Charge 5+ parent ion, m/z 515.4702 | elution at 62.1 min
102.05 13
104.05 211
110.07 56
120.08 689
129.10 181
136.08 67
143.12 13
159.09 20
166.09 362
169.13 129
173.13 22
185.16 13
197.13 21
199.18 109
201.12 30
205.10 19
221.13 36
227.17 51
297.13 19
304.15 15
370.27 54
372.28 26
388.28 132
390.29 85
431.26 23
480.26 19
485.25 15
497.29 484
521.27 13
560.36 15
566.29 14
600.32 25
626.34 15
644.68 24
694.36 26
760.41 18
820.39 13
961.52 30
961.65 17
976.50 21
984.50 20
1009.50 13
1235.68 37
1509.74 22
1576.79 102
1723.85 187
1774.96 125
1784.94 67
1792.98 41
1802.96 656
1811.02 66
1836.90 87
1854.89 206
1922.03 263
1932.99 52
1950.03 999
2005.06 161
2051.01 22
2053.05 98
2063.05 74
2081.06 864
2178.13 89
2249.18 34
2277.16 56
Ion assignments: 102.05 -> imm. E, 104.05 -> imm. M, 110.07 -> imm. H, 120.08 -> imm. F, 166.09 -> y1, 169.13 -> int(PV-CO), 173.13 -> int(LS-CO), 197.13 -> int(PV), 199.18 -> a2, 201.12 -> int(LS), 227.17 -> b2, 297.13 -> y2, 694.36 -> b18³⁺, 1235.68 -> b11, 1774.96 -> a16, 1784.94 -> b16-H2O, 1802.96 -> b16, 1922.03 -> a17, 1932.99 -> b17-NH3, 1950.03 -> b17, 2063.05 -> b18-H2O, 2081.06 -> b18, 2178.13 -> b19, 2249.18 -> a20, 2277.16 -> b20
Possible identities: {"ILSKEEGGRHKPFVSHFMPVMF": "fairly confident"}
Precursor mass error: +2.5 ppm; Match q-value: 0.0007; Taxon: Mus musculus; Order not shown by the fragments: S3-K11, P12-H16

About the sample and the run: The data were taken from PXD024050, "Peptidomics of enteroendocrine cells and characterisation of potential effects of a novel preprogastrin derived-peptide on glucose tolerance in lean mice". This one is from Mus musculus. The experiment did not involve protease digestion of the sample. Acquisition instrument: Q Exactive.